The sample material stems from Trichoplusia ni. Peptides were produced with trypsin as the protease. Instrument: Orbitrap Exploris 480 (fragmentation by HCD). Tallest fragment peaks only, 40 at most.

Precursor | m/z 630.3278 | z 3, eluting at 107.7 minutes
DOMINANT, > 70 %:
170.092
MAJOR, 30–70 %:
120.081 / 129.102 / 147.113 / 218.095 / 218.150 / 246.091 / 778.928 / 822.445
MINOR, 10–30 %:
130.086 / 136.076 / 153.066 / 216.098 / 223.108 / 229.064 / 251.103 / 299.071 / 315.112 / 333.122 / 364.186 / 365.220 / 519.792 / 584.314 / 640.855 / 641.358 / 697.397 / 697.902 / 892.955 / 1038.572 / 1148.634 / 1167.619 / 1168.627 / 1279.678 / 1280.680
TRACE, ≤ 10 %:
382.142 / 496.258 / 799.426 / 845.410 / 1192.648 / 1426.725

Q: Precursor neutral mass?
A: Evaluating 3 × (m/z − 1.00728) gives 1887.962 Da.

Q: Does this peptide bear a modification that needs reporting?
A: No, none to report.

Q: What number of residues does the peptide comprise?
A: Residues: 16.

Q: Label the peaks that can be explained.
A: 147.113: y1+; 218.150: y2+; 365.220: y3+; 496.258: y4+; 1038.572: y9+; 519.792: y9++; 1167.619: y10+; 584.314: y10++; 640.855: y11++; 697.397: y12++; 778.928: y13++; 822.445: y14++; 246.091: b2+; 333.122: b3+; 129.102: y1-H2O+; 130.086: y1-NH3+; 229.064: b2-NH3+; 315.112: b3-H2O+; 218.095: a2+; 223.108: int SY-CO; 251.103: int SY; 364.186: int SYL; 382.142: int MSY; 120.081: F immonium; 136.076: Y immonium; 641.358: y11++ isotope; 697.902: y12++ isotope; 1168.627: y10+ isotope

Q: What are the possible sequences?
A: NMSYLLETRITAMFAK (99%)